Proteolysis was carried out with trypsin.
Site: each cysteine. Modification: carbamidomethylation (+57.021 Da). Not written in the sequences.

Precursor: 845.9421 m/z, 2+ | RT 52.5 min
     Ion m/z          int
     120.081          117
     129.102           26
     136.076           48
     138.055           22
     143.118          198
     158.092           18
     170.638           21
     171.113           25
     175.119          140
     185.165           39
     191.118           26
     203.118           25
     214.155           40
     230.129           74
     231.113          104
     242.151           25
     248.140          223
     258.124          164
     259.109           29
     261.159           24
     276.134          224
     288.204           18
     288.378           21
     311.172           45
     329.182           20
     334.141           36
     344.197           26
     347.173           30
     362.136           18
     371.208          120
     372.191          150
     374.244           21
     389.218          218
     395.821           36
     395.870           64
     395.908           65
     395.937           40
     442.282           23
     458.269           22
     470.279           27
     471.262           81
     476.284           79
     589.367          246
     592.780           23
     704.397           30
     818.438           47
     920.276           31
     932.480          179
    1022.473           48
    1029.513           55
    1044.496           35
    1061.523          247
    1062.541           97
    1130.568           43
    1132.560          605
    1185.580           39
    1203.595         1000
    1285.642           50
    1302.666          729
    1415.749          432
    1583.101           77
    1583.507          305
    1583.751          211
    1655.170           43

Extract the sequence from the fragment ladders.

The precursor ion at m/z 845.9421 carries charge 2+, so its neutral mass is 1689.870 Da.

Start at 19.018 (water plus a proton) and follow the y series from the C-terminus:
y1 175.119: +156.101 = R
y2 288.204: +113.085 = L/I
y4 476.284: +188.080 = perhaps G + M, or S + T (order unknown)
y5 589.367: +113.083 = L/I
y6 704.397: +115.030 = D
y7 818.438: +114.041 = N
y8 932.480: +114.042 = N
y9 1061.523: +129.043 = E
y10 1132.560: +71.037 = A
y11 1203.595: +71.035 = A
y12 1302.666: +99.071 = V
y13 1415.749: +113.083 = L/I
MH+ exceeds the last y ion by 275.13, corresponding to perhaps F + Q, or K + M(+15.99) (order unknown)

Series: b; read from: N-terminus; start: a proton (1.007):
b2 276.134: +275.127 = perhaps F + Q, or K + M(+15.99) (order unknown)
b3 389.218: +113.084 = L/I

Combined: <gap 275.127>LVAAENNDL<gap 188.080>LR. These steps give only the mass of each gap. L is written for L/I.

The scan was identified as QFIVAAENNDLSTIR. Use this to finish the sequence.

QF weighs 275.127, for the gap of 275.127.
ST weighs 188.080, for the gap of 188.080.
Total: 1689.869 Da calculated, 1689.870 Da from the precursor.

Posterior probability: 0.99
Ions assigned:
- imm F, 120.08
- int(VA-CO), 143.12
- y1-NH3, 158.09
- int(VA), 171.11
- y1, 175.12
- int(VAA), 242.15
- a2, 248.14
- b2-H2O, 258.12
- b2-NH3, 259.11
- int(FI), 261.16
- b2, 276.13
- y2, 288.20
- b3-H2O, 371.21
- b3-NH3, 372.19
- b3, 389.22
- y4-H2O, 458.27
- b4-H2O, 470.28
- b4-NH3, 471.26
- y4, 476.28
- y5, 589.37
- y6, 704.40
- y7, 818.44
- y8, 932.48
- y9-NH3, 1044.50
- y9, 1061.52
- y10, 1132.56
- y11-H2O, 1185.58
- y11, 1203.60
- y12-NH3, 1285.64
- y12, 1302.67
- y13, 1415.75